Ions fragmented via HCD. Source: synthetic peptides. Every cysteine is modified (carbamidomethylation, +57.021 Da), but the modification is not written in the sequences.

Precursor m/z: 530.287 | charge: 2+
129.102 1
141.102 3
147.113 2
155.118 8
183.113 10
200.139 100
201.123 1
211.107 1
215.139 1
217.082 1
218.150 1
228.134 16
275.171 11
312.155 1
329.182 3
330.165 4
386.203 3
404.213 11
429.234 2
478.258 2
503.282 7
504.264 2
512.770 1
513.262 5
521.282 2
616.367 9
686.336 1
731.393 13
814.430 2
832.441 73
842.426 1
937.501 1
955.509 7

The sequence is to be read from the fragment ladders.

Since the precursor at m/z 530.287 has charge 2+, its neutral mass is 1058.559 Da.

From a start of water plus a proton (19.018), the y ions read from the C-terminal end:
y1 147.113: +128.095 = K
y2 218.150: +71.037 = A
y3 275.171: +57.021 = G
y4 404.213: +129.042 = E
y5 503.282: +99.069 = V
y6 616.367: +113.085 = L/I
y7 731.393: +115.026 = D
y8 832.441: +101.048 = T
Difference between MH+ and the last y ion: 227.13 = possibly A + R, or L/I + N, or Q + V (order not shown)

For the b series, read from the N-terminus and start from a proton (1.007):
b2 228.134: +227.127 = possibly A + R, or L/I + N, or Q + V (order not shown)
b3 329.182: +101.048 = T
b(n) 842.426: +513.244 = a gap, left open
Gap between the last b ion and the whole peptide (MH+, less water): 199.13 = possibly A + K (order not shown)

Together the steps give [227.127 Da]TDLVEGAK, with each open stretch written as its mass. Read L as L or I.

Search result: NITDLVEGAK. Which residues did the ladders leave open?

NI weighs 227.127, for the gap of 227.127.
Its calculated mass is 1058.561 Da, and the precursor gives 1058.559.

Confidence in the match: 0.99
Fragment ions:
129.102	y1-H2O
147.113	y1
200.139	a2
201.123	y2-NH3
211.107	b2-NH3
215.139	int(IT)
217.082	int(TD)
218.150	y2
228.134	b2
275.171	y3
312.155	b3-NH3
329.182	b3
330.165	int(ITD)
386.203	y4-H2O
404.213	y4
429.234	int(TDLV)
503.282	y5
521.282	prec-H2O 2+
616.367	y6
731.393	y7
814.430	y8-H2O
832.441	y8
842.426	b8